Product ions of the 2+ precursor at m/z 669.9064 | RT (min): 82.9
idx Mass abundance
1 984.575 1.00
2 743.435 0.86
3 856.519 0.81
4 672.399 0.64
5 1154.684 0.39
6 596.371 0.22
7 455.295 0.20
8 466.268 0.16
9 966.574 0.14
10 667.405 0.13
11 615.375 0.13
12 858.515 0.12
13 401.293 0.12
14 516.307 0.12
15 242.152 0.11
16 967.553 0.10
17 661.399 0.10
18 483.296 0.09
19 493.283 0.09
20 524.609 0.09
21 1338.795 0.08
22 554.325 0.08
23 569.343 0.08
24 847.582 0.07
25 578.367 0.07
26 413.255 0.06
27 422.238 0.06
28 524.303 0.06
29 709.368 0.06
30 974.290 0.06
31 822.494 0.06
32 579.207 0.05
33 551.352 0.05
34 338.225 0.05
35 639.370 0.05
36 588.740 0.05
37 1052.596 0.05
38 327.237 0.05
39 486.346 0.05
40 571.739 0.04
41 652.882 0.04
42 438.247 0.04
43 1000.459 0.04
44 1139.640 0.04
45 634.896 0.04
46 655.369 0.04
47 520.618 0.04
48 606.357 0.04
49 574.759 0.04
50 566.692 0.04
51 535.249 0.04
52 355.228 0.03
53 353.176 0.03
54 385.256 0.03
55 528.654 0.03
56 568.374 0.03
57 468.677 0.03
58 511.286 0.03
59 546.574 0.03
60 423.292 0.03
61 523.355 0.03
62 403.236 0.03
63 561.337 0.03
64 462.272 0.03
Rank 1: ALGLQIAGVDLIR 0.99
Molecular formula: C60H107N17O17
Calculated monoisotopic mass: 1337.8031 Da
Mass error: -3.6 ppm
Matched intensity: 75%
Cleavages seen: 9 of 12
Precursor neutral mass: 1337.798 Da
Order taken from the database: A1-L2, L11-R13
Annotation: 401.293 y3; 516.307 y4; 615.375 y5; 672.399 y6; 743.435 y7; 856.519 y8; 984.575 y9; 1154.684 y11; 242.152 b3; 355.228 b4; 483.296 b5; 596.371 b6; 667.405 b7; 655.369 y6-NH3; 966.574 y9-H2O; 967.553 y9-NH3; 569.343 y11-NH3++; 466.268 b5-NH3; 578.367 b6-H2O; 327.237 a4; 455.295 a5; 568.374 a6; 661.399 parent-NH3++; 1338.795 parent

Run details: Proteolysis was carried out with trypsin. Spectra were acquired on timsTOF Pro.